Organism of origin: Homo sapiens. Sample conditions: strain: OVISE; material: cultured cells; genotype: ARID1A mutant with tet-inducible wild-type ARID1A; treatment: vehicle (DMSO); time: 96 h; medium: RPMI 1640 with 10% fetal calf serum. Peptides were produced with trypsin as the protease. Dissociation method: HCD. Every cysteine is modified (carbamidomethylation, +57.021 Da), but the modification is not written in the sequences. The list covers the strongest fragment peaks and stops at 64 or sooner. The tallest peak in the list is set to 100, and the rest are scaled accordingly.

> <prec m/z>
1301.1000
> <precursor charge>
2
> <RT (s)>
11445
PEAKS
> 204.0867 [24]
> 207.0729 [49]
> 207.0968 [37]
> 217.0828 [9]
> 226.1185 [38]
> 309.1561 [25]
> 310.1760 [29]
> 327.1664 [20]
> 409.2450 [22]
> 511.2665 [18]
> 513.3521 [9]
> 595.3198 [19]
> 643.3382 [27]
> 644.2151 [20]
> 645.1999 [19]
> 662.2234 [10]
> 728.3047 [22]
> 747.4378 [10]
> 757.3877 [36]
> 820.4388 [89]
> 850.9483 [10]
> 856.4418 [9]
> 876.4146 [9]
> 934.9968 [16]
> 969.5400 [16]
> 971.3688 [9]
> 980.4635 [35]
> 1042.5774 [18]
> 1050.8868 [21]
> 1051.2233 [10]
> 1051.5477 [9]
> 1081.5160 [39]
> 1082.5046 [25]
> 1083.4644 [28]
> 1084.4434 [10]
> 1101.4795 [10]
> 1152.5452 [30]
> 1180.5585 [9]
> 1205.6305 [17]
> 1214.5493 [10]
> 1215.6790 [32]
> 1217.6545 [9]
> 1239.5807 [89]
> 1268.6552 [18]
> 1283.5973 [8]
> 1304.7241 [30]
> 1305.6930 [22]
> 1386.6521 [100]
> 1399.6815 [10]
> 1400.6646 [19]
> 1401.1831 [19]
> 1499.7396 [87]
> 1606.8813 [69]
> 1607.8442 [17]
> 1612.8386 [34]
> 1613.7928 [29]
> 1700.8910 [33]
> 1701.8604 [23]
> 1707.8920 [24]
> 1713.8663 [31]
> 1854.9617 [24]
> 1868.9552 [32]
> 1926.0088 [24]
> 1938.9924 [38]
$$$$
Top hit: TDSEDNPQTLLFSATCPQWVYK at M+1
Probability correct: 90%
Could also be: none
Modifications: only the fixed ones
Theoretical neutral mass: 2599.1901 Da
Protein match: ATP-dependent RNA helicase DDX50 (DDX50, Q9BQ39)
Species: Homo sapiens
Measured neutral mass: 2600.185 Da (M+1 peak)
Order not shown by the fragments: T1-D2, S3-N6, P7-Q8, P17-Q18, Y21-K22
Peak assignments: b2 at 217.0828, internal-PQ at 226.1185, internal-PQT-H2O at 309.1561, y2 at 310.1760, internal-PQT at 327.1664, y3 at 409.2450, internal-PQWV at 511.2665, y4 at 595.3198, b6-H2O at 644.2151, b6-NH3 at 645.1999, b6 at 662.2234, y6 at 820.4388, b9-NH3 at 971.3688, y7 at 980.4635, y8 at 1081.5160, b10-H2O at 1083.4644, b10-NH3 at 1084.4434, b10 at 1101.4795, y9 at 1152.5452, b11 at 1214.5493, y10 at 1239.5807, y11 at 1386.6521, y12 at 1499.7396, y13 at 1612.8386, y14 at 1713.8663, y16 at 1938.9924
Further peaks fit a co-eluting peptide: SSGTASSVAFTPLQGLEIVNPQAAEK [z=2] - y6 at 643.3382, y7 at 757.3877, y9 at 969.5400, y15 at 1606.8813